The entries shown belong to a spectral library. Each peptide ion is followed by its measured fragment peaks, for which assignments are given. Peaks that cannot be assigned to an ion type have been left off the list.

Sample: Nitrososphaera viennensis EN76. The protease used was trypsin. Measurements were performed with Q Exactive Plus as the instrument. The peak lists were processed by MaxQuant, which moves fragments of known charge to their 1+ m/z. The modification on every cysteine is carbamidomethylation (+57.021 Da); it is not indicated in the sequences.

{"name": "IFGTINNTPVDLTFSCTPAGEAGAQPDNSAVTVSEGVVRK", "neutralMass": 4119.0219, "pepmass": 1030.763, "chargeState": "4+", "Mz": [303.214, 312.155, 327.130, 327.164, 355.162, 401.219, 402.283, 419.229, 426.199, 485.197, 514.301, 532.313, 558.371, 646.357, 687.416, 747.054, 760.392, 774.448, 843.435, 844.431, 861.446, 873.515, 974.559, 1036.025, 1057.559, 1073.628, 1111.555, 1172.583, 1231.705, 1267.662, 1285.679, 1345.738, 1368.713, 1557.822, 1685.864, 1813.940, 1884.972, 2014.008, 2239.132, 2587.237], "i": [0.019, 0.157, 0.015, 0.021, 0.092, 0.024, 0.019, 0.028, 0.047, 0.015, 0.023, 0.027, 0.073, 0.026, 0.014, 0.033, 0.048, 0.168, 0.077, 0.100, 0.185, 0.044, 0.212, 0.089, 0.076, 0.055, 0.028, 0.133, 0.019, 0.043, 0.028, 0.058, 0.092, 0.771, 0.064, 0.189, 0.117, 0.021, 1.000, 0.089], "assignment": ["y2", "internal PVD", "internal PDN", "internal TPAG", "internal PAGE", "b4-H2O", "y3", "b4", "internal PAGEA", "internal PDNSA", "b5-H2O", "b5", "y5", "b6", "y6", "y23³⁺", "b7", "y7", "y16²⁺", "b8-NH3", "b8", "y8", "y9", "y21²⁺", "b10", "y10", "y23-NH3²⁺", "b11", "y12", "b12-H2O", "b12", "y13", "b13-H2O", "y15", "y16", "y18", "y19", "y20", "y23", "y26"]}
Chance of being right: 0.99

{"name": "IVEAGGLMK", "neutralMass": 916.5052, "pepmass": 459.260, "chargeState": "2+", "Mz": [72.081, 86.097, 129.102, 147.113, 185.165, 213.159, 278.153, 576.320, 687.347, 705.359], "i": [0.205, 1.000, 0.053, 0.044, 0.540, 0.201, 0.079, 0.087, 0.069, 0.269], "assignment": ["Imm-V", "Imm-L/I", "y1-H2O", "y1", "a2", "b2", "y2", "y6", "y7-H2O", "y7"]}
Chance of being right: 0.99